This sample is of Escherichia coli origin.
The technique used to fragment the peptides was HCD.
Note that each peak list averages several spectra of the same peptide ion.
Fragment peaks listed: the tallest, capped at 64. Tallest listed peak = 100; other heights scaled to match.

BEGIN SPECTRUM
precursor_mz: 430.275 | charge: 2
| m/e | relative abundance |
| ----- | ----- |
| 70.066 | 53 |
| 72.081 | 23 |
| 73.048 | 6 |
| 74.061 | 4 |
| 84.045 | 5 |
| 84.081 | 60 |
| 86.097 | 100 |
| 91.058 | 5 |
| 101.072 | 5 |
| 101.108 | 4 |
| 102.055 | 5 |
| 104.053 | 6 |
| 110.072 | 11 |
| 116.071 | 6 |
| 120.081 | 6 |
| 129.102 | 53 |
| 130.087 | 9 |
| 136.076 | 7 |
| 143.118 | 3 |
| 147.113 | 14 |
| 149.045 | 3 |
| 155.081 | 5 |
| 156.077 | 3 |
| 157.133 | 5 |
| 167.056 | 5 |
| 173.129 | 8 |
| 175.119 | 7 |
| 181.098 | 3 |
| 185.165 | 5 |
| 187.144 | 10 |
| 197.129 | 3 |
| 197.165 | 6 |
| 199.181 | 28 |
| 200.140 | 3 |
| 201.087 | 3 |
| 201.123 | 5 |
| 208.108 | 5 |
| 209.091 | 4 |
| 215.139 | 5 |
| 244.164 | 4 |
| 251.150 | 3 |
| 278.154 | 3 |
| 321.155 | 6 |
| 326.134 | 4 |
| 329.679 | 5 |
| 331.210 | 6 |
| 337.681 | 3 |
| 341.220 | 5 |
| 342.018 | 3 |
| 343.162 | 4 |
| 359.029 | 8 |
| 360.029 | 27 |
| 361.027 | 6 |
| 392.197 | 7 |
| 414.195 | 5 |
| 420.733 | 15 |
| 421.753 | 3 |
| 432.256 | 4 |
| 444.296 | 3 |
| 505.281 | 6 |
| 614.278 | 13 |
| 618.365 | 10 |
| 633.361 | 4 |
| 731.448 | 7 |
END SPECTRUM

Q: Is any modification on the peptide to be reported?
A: No, there is none to report.

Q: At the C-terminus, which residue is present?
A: K (lysine).

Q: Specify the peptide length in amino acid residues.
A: It has 7 residues.

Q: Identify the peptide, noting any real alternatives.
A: KLIINMK (99%)

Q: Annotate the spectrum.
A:
86.10,immonium L/I
84.08,immonium K-17
129.10,y1-18
147.11,y1
618.37,y5
130.09,y1-17
392.20,y3
731.45,y6
505.28,y4
104.05,immonium M
341.22,internal-IIN
101.11,a1
278.15,y2

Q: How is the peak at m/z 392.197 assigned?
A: m/z 392.197 corresponds to y3, i.e. the last 3 residues (NMK), charge 1+.

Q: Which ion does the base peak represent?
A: m/z: 86.097 | Ion: immonium L/I | Description: the immonium ion of leucine or isoleucine

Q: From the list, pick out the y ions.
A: y1, y2, y3, y4, y5 and y6.